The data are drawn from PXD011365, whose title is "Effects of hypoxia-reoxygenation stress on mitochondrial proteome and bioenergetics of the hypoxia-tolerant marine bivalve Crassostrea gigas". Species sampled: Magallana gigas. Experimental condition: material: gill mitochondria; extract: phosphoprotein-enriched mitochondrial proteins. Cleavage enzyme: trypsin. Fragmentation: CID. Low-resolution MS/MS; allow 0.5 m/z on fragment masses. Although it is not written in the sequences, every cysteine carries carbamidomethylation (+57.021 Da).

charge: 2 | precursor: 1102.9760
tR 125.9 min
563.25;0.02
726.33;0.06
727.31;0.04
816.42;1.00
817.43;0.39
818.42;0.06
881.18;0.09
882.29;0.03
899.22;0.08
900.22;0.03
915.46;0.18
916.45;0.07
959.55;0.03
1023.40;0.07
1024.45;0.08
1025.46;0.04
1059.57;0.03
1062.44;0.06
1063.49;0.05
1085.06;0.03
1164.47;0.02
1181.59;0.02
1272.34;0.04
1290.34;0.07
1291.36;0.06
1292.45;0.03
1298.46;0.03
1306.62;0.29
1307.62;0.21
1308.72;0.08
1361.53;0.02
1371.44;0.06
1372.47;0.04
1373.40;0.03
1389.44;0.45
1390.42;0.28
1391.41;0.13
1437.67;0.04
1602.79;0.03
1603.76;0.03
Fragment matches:
- y8, 816.42
- y9 +V, 915.46
- y10 +F, 1062.44
- y12 +PF, 1306.62
- y13 +M, 1437.67
- y16^2+ +CCC, 959.55
- b7, 899.22
- b10 +PFF, 1290.34
- b11 +V, 1389.44
- b7-18, 881.18
- b10-18, 1272.34
- b11-18, 1371.44
- a11, 1361.53
- y8 iso1, 817.43
- b7-18 iso1, 882.29
- b7 iso1, 900.22
- y9 iso1, 916.45
- y10 iso1, 1063.49
- b10 iso1, 1291.36
- y12 iso1, 1307.62
- b11 iso1, 1390.42
Plausible peptides:
1. TGECCCMPFFVPGGTVVMR: very likely, 90%
Modifications: only the fixed ones; Precursor mass error: +1.3 ppm; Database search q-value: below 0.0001; Residues the ladder does not order: T1-E3, P8-F9, P12-R19